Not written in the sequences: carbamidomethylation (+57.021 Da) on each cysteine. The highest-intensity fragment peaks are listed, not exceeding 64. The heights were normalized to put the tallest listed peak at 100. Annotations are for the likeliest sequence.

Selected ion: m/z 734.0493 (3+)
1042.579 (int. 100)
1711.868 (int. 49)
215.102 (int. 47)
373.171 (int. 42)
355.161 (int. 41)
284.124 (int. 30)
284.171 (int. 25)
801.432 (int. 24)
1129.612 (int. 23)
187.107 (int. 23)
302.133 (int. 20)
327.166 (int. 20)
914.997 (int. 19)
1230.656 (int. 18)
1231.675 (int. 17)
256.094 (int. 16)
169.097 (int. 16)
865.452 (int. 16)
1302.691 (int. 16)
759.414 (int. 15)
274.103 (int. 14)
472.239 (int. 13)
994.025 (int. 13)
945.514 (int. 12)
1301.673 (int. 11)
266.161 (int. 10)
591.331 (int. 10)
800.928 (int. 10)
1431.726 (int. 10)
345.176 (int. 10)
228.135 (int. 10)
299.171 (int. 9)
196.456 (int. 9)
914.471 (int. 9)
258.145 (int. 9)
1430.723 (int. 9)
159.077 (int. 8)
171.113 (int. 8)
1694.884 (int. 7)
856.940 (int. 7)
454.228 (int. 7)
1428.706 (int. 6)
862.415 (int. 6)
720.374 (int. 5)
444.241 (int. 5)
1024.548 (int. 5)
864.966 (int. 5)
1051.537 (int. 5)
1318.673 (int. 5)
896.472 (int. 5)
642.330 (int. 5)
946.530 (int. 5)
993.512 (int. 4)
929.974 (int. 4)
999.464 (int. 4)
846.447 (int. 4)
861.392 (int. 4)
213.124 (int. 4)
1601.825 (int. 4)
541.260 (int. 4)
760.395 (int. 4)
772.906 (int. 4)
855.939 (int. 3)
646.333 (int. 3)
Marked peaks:
284.171 y2
591.331 y5
720.374 y6
945.514 y8
1042.579 y9
1129.612 y10
1230.656 y11
1301.673 y12
1430.723 y13
800.928 y15^2+
864.966 y16^2+
993.512 y19^2+
215.102 b2
302.133 b3
373.171 b4
472.239 b5
266.161 y2-H2O
1024.548 y9-H2O
1711.868 y16-NH3
855.939 y16-H2O^2+
284.124 b3-H2O
355.161 b4-H2O
454.228 b5-H2O
187.107 a2
345.176 a4
444.241 a5
159.077 int SA
171.113 int AV
228.135 int VQ
256.094 int DSA-H2O
258.145 int KE
274.103 int DSA
299.171 int AVQ
646.333 int PPKEGH
1431.726 y13 13C
Leading candidate: VDSAVQGLEATSPPKEGHIHK, 99%
PTMs: none; Elemental formula: C95H154N28O32; Theoretical neutral mass: 2199.1284 Da; Precursor error: -1.1 ppm; Bonds covered: 14 of 20; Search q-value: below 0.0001; Precursor neutral mass: 2199.126 Da; Stretches of unproven order: V1-D2, G7-L8, P14-K15, G17-I19, H20-K21

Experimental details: Source species: Sordaria macrospora. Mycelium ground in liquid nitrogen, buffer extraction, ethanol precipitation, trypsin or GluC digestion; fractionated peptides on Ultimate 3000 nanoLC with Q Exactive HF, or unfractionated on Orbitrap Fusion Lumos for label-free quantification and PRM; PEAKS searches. Experimental condition: strain: R19027 (wild type); genotype: wild type; genome: PRJNA391581; material: mycelium; time: 7 days; medium: BMM liquid medium; method: trypsin digestion, pH 8. Protease: trypsin.